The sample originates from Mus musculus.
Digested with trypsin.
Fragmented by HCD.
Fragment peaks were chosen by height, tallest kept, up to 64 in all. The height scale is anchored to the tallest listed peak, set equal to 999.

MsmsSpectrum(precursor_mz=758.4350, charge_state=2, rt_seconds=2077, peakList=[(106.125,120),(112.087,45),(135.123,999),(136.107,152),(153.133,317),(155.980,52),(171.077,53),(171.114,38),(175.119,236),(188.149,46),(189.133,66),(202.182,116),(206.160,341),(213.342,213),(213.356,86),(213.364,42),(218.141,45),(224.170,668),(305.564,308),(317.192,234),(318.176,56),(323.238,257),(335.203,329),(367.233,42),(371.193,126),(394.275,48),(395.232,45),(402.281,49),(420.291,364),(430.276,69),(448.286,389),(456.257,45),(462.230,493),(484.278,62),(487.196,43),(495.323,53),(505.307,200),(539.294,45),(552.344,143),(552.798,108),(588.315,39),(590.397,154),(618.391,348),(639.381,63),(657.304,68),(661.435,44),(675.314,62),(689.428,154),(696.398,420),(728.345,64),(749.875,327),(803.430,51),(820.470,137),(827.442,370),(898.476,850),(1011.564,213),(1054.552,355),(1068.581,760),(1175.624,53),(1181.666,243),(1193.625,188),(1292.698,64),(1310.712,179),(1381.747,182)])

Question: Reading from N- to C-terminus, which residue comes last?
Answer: Lysine, symbol K.

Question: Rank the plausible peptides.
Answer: K[Label:13C(6)]AEIGIAMGSGTAVAK[Label:13C(6)]
Estimated confidence: 0.99
Also possible: none in contention

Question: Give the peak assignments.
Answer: 135.12 = y1-H2O | 136.11 = y1-NH3 | 153.13 = y1 | 171.11 = int(IG) | 188.15 = b2-H2O | 189.13 = b2-NH3 | 206.16 = b2 | 224.17 = y2 | 317.19 = b3-H2O | 318.18 = b3-NH3 | 323.24 = y3 | 335.20 = b3 | 371.19 = int(AEIG) | 394.28 = y4 | 420.29 = a4 | 430.28 = b4-H2O | 448.29 = b4 | 495.32 = y5 | 505.31 = b5 | 552.34 = y6 | 552.80 = b12-H2O²⁺ | 588.32 = b13-H2O²⁺ | 590.40 = a6 | 618.39 = b6 | 639.38 = y7 | 661.44 = a7 | 689.43 = b7 | 696.40 = y8 | 820.47 = b8 | 827.44 = y9 | 898.48 = y10 | 1011.56 = y11 | 1068.58 = y12 | 1175.62 = b13-H2O | 1181.67 = y13 | 1193.63 = b13 | 1292.70 = b14 | 1310.71 = y14 | 1381.75 = y15